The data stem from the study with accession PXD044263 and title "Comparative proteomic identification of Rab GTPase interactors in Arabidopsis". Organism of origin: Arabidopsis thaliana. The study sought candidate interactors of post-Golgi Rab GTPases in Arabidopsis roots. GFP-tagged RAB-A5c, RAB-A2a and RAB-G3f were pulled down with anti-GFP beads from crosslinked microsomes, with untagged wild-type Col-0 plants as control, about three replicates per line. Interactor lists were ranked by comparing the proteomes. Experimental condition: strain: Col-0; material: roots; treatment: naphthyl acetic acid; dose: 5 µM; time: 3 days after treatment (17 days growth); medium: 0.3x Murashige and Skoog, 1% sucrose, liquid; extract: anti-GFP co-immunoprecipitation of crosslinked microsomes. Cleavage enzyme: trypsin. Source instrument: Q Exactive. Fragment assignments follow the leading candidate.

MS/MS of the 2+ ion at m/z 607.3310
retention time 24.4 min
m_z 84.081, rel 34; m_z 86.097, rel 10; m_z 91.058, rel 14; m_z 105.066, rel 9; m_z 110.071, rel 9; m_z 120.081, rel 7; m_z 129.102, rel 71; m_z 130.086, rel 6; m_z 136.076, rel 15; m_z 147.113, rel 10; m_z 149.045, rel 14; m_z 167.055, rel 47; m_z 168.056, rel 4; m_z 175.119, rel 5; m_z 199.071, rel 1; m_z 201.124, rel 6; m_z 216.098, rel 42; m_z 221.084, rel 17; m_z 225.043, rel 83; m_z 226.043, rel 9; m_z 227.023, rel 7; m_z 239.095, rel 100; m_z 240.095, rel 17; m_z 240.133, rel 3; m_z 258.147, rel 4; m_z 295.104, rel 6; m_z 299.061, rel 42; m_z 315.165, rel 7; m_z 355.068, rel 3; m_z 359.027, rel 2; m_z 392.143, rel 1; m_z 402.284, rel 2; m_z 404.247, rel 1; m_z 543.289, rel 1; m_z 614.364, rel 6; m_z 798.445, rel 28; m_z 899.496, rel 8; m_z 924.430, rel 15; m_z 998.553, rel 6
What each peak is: K-NH3 immonium 84.081, y1-H2O 129.102, y1-NH3 130.086, y1 147.113, b2-NH3 199.071, b2 216.098, b3 315.165, y3 402.284, y5 614.364, y7 798.445, y8 899.496, y9 998.553
Best hit: SQVTPSPDRVK (very strong, 99%)
Chemical formula: C51H88N16O18; Theoretical neutral mass: 1212.6463 Da; Mass error: +1.0 ppm; Share of listed intensity explained: 33%; Cleavages seen: 6 of 10; Order not fixed by the main ion series: S1-Q2, P5-S6, P7-D8, R9-V10